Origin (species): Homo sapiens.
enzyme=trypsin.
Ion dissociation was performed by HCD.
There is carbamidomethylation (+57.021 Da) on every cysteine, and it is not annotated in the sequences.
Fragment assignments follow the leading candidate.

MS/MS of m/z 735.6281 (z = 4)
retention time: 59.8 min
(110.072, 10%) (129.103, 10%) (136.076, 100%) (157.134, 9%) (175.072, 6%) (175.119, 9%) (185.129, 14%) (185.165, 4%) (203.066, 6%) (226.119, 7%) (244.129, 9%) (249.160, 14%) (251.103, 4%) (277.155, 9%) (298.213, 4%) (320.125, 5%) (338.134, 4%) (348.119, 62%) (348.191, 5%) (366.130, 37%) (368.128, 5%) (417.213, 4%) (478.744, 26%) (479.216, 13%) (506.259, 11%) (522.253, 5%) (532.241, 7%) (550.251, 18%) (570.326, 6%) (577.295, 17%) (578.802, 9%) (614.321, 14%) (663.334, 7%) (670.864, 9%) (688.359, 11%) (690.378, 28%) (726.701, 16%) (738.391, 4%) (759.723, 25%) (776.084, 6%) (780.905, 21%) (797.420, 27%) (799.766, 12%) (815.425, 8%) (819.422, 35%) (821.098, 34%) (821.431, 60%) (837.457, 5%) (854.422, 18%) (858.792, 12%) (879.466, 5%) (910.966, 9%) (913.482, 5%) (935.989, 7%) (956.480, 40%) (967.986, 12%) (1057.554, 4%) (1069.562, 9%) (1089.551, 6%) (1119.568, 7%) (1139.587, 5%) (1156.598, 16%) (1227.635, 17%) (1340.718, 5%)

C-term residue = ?
Arginine, R.

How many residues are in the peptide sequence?
Peptide length = 26 residues.

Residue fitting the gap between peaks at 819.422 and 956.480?
Difference 137.058, in line with histidine (H) (residue mass 137.059).

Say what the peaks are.
* 175.119 = y1 +R
* 506.259 = y4 +TTE
* 577.295 = y5 +A
* 690.378 = y6 +L
* 819.422 = y7 +E
* 956.480 = y8 +H
* 478.744 = y8(2+)
* 1069.562 = y9 +L
* 1156.598 = y10 +S
* 578.802 = y10(2+)
* 1227.635 = y11 +A
* 614.321 = y11(2+)
* 1340.718 = y12 +I
* 670.864 = y12(2+)
* 780.905 = y14(2+) +GY
* 854.422 = y15(2+) +M[+15.9949]
* 910.966 = y16(2+) +I
* 967.986 = y17(2+) +N
* 688.359 = y18(3+) +K
* 1089.551 = y19(2+) +D
* 726.701 = y19(3+)
* 759.723 = y20(3+) +V
* 797.420 = y21(3+) +L
* 821.098 = y22(3+) +A
* 858.792 = y23(3+) +L
* 203.066 = b2 +DS
* 366.130 = b3 +Y
* 479.216 = b4 +L
* 550.251 = b5 +A
* 663.334 = b6 +L
* 1119.568 = b10
* 935.989 = y17-64(2+)
* 1057.554 = y19-64(2+)
* 348.119 = b3-18
* 532.241 = b5-18
* 175.072 = a2
* 338.134 = a3
* 522.253 = a5
* 157.134 = int(LA-28)
* 185.129 = int(LA)
* 244.129 = int(DK)
* 249.160 = int(YL-28)
* 251.103 = int(SY)
* 277.155 = int(YL)
* 298.213 = int(LAL)
* 348.191 = int(YLA)
* 368.128 = int(M[+15.9949]GY)
* 110.072 = H immonium
* 136.076 = Y immonium
* 821.431 = y22(3+) M+1

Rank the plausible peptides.
#1 DSYLALVDKNIM[+15.9949]GYIASLHELATTER, probability 99%

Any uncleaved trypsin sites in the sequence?
No cut occurred after K9, so the count is 1.

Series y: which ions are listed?
y1, y4, y5, y6, y7, y8, y9, y10, y11, y12, y14, y15, y16, y17, y18, y19, y20, y21, y22 and y23.

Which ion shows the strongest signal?
The peak at m/z 136.076 comes from Y immonium, that is, the immonium ion of tyrosine.